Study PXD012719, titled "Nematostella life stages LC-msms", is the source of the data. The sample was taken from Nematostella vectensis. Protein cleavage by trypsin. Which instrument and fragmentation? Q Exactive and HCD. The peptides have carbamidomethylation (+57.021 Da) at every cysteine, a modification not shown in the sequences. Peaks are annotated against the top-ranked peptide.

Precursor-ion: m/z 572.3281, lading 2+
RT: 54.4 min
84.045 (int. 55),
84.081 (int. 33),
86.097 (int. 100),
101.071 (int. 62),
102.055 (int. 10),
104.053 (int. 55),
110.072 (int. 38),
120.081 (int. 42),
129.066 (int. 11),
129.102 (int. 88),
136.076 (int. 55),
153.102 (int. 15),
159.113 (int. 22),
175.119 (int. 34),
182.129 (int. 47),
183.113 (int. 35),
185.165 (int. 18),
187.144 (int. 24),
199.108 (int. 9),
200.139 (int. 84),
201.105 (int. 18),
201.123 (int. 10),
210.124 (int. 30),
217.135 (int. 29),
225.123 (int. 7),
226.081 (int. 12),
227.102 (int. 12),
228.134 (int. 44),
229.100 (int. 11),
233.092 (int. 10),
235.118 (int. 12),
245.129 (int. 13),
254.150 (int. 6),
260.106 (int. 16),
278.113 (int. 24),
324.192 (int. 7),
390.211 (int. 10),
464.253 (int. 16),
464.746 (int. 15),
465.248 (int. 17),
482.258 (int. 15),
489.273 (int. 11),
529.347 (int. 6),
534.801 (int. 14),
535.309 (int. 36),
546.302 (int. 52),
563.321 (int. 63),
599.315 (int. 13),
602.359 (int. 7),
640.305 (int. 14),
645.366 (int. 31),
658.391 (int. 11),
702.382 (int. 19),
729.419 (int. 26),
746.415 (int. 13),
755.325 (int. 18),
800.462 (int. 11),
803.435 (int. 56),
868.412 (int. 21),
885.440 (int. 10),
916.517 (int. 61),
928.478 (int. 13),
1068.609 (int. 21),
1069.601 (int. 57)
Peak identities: immonium Q-NH3 at 84.05 | immonium L/I at 86.10 | a1 at 101.07 | y1 at 175.12 | a2 at 200.14 | b2-H2O at 210.12 | b2 at 228.13 | b3-NH3 at 324.19 | y3 at 390.21 | b5-NH3 at 482.26 | y4 at 489.27 | y5 at 546.30 | precursor-H2O 2+ at 563.32 | y6 at 645.37 | y7 at 746.42 | y8 at 803.44 | y9 at 916.52
Rank 1: QVLGTVGVQSR - 0.99
PTMs: none | Intensity explained: 41% | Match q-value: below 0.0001 | Source protein: Uncharacterized protein (NEMVEDRAFT_v1g104066, A7S4A6) | Location: 208-218